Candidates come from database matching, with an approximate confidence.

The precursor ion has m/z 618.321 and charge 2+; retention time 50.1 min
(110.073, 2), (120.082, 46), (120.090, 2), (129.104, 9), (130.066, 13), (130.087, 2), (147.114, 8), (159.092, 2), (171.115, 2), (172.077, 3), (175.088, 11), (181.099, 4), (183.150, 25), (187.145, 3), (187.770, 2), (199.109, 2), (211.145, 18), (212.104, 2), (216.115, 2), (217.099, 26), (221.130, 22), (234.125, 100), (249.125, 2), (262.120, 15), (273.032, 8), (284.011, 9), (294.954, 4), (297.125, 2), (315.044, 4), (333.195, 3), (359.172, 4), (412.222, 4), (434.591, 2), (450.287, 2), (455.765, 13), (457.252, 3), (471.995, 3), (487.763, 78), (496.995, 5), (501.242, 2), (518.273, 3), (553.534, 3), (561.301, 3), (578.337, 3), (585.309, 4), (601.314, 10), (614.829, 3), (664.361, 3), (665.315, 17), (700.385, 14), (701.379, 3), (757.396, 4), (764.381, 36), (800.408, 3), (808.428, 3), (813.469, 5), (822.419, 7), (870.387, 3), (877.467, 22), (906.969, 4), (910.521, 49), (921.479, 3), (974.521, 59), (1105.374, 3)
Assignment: NFPLVM[Oxidation]QGWK (confidence 99%)
Modifications: oxidation on M6 | Chemical formula: C58H86N14O14S | Calculated monoisotopic mass: 1234.6169 Da | Protein: Aldehyde dehydrogenase X, mitochondrial (ALDH1B1, P30837) | Position in protein: 186-195 | Protein's organism: Homo sapiens | Neutral mass: 1234.627 Da
Explained peaks:
| m/z | ion |
|---|---|
| 234.125 | a2+ |
| 487.763 | y8++ |
| 974.521 | y8+ |
| 910.521 | y8-CH4SO+ |
| 120.082 | imm(F) |
| 764.381 | y6+ |
| 183.150 | int. PL-CO |
| 877.467 | y7+ |
| 211.145 | int. PL |
| 665.315 | y5+ |
| 262.120 | b2+ |
| 700.385 | y6-CH4SO+ |
| 455.765 | y8-CH4SO++ |
| 601.314 | y5-CH4SO+ |
| 129.104 | y1-H2O+ |
| 147.114 | y1+ |
| 813.469 | y7-CH4SO+ |
| 359.172 | b3+ |
| 585.309 | int. PLVM[Oxidation]Q |
| 518.273 | y4+ |
| 457.252 | int. PLVM[Oxidation] |
| 561.301 | y9++ |
| 333.195 | y2+ |
| 501.242 | y4-NH3+ |
| 159.092 | imm(W) |
| 130.087 | y1-NH3+ |

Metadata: Taxon: Homo sapiens. Fragmentation method: HCD.